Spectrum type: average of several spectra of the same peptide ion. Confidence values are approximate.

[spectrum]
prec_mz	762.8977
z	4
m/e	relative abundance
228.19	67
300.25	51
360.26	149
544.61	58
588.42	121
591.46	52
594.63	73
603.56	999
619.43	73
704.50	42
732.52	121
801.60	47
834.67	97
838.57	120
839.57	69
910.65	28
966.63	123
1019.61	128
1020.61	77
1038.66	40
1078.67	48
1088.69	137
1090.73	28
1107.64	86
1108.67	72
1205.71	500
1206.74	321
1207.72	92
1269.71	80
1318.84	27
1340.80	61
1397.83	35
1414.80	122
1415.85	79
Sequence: ARPFFLTGESYAGK[Acetyl]YIPAAGAHILDANR
How sure: high
Competing matches: n/a
Modifications: acetylation on K14; Chemical formula: C140H210N38O39; Calculated mass: 3047.5617 Da; Share of listed intensity explained: 78%; Backbone bonds with an ion: 13 of 27; Residues whose order the peaks leave open: A1-R2, P3-F5, T7-E9, S10-Y11, K14-Y15, P17-A19, G20-A21, H22-I23, L24-D25, A26-R28
Peak identities: 228.19 (b(2)+) | 360.26 (y(3)+) | 588.42 (y(5)+) | 591.46 (a(5)+) | 603.56 (y(12)++) | 619.43 (b(5)+) | 704.50 (a(6)+) | 732.52 (b(6)+) | 838.57 (y(7)+) | 839.57 (y(7)+ isotope) | 966.63 (y(9)+) | 1019.61 (b(9)+) | 1078.67 (a(10)+) | 1088.69 (b(10)-H2O+) | 1090.73 (y(11)-H2O+) | 1205.71 (y(12)+) | 1206.74 (y(12)+ isotope) | 1269.71 (b(11)+) | 1318.84 (y(13)+) | 1340.80 (b(12)+) | 1397.83 (b(13)+)

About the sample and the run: Sample organism: Zea mays. Ions fragmented via HCD. Expect fragment mass errors of up to 0.5 m/z.